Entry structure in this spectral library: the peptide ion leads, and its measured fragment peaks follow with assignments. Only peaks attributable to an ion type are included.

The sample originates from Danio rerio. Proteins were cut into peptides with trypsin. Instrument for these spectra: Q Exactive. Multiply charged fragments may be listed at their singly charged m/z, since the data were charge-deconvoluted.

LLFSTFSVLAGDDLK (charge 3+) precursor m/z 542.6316
1. 120.081, 90 (imm F)
2. 129.102, 26 (y1-H2O+)
3. 130.086, 15 (y1-NH3+)
4. 147.113, 34 (y1+)
5. 157.133, 14 (int(LA-CO))
6. 159.112, 8 (int(SV-CO))
7. 185.128, 9 (int(LA))
8. 187.108, 8 (int(SV))
9. 199.180, 50 (a2+)
10. 207.113, 6 (int(FS-CO))
11. 227.175, 29 (b2+)
12. 235.108, 9 (int(FS))
13. 260.197, 45 (y2+)
14. 261.158, 7 (int(LF))
15. 288.082, 16 (int(GDD))
16. 318.143, 23 (int(FST-H2O))
17. 336.156, 4 (int(FST))
18. 359.119, 16 (int(AGDD))
19. 374.243, 6 (b3+)
20. 375.223, 8 (y3+)
21. 547.272, 56 (y5+)
22. 600.304, 7 (y6-H2O+)
23. 618.308, 100 (y6+)
24. 731.393, 59 (y7+)
25. 830.461, 6 (y8+)
26. 917.491, 5 (y9+)
Chance of being right: 0.99

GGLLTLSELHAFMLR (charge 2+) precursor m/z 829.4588
1. 102.055, 12 (imm E)
2. 110.072, 20 (imm H)
3. 120.081, 84 (imm F)
4. 173.128, 39 (int(LS-CO))
5. 175.119, 34 (y1+)
6. 183.113, 11 (int(LS-H2O))
7. 187.144, 17 (int(LT-CO))
8. 197.129, 9 (int(LT-H2O))
9. 200.139, 14 (a3+)
10. 201.123, 49 (int(LS))
11. 215.139, 24 (int(LT))
12. 227.176, 11 (int(LL))
13. 228.134, 74 (b3+)
14. 243.134, 7 (int(EL))
15. 313.222, 14 (a4+)
16. 341.218, 12 (b4+)
17. 414.270, 10 (a5+)
18. 419.243, 9 (y3+)
19. 424.255, 25 (b5-H2O+)
20. 442.263, 14 (b5+)
21. 537.339, 7 (b6-H2O+)
22. 552.288, 9 (y9++)
23. 566.310, 12 (y4+)
24. 608.826, 7 (y10++)
25. 637.350, 24 (y5+)
26. 715.888, 7 (y12++)
27. 774.407, 43 (y6+)
28. 887.491, 30 (y7+)
29. 1016.536, 31 (y8+)
30. 1103.562, 100 (y9+)
31. 1216.651, 49 (y10+)
32. 1317.695, 86 (y11+)
Chance of being right: 0.99

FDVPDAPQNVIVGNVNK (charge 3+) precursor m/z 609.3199
1. 101.071, 18 (imm Q)
2. 120.081, 87 (imm F)
3. 129.102, 58 (y1-H2O+)
4. 130.086, 23 (y1-NH3+)
5. 141.102, 15 (int(AP-CO))
6. 147.113, 41 (y1+)
7. 169.097, 27 (int(AP))
8. 172.072, 12 (int(GN))
9. 185.165, 43 (int(VI-CO))
10. 186.123, 18 (int(NV-CO))
11. 197.129, 10 (int(VP))
12. 213.087, 33 (int(PD))
13. 213.160, 18 (int(VI))
14. 214.118, 12 (int(NV))
15. 226.118, 38 (int(PQ))
16. 235.107, 29 (a2+)
17. 261.156, 44 (y2+)
18. 263.102, 95 (b2+)
19. 271.140, 24 (int(VGN))
20. 284.123, 33 (int(PDA))
21. 340.161, 37 (int(PQN))
22. 342.214, 12 (y3-H2O+)
23. 360.224, 11 (y3+)
24. 362.170, 19 (b3+)
25. 439.228, 22 (int(PQNV))
26. 509.235, 13 (int(PDAPQ))
27. 531.287, 77 (y5+)
28. 623.276, 24 (int(PDAPQN))
29. 630.356, 93 (y6+)
30. 645.286, 28 (b6+)
31. 743.439, 100 (y7+)
32. 956.554, 12 (y9+)
33. 984.441, 15 (b9+)
34. 1181.662, 10 (y11+)
Chance of being right: 0.99

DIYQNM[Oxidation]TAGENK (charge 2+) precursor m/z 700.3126
1. 101.071, 3 (imm Q)
2. 102.055, 7 (imm E)
3. 129.103, 20 (y1-H2O+)
4. 130.086, 5 (y1-NH3+)
5. 136.076, 100 (imm Y)
6. 147.112, 13 (y1+)
7. 173.092, 4 (int(TA))
8. 201.123, 88 (a2+)
9. 229.118, 34 (b2+)
10. 240.098, 12 (int(AGE-H2O))
11. 244.090, 3 (int(EN))
12. 244.129, 7 (y2-NH3+)
13. 258.108, 7 (int(AGE))
14. 261.156, 26 (y2+)
15. 262.085, 2 (int(NM[Oxidation]))
16. 292.129, 27 (int(YQ))
17. 372.188, 5 (y3-H2O+)
18. 392.180, 3 (b3+)
19. 447.218, 25 (y4+)
20. 495.721, 6 (y9-H2O++)
21. 504.722, 2 (y9++)
22. 518.247, 21 (y5+)
23. 586.253, 11 (y10++)
24. 619.304, 11 (y6+)
25. 766.335, 4 (y7+)
26. 816.381, 19 (y8-CH4SO+)
27. 880.379, 47 (y8+)
28. 991.413, 8 (y9-NH3+)
29. 1008.430, 15 (y9+)
30. 1171.491, 9 (y10+)
Chance of being right: 0.99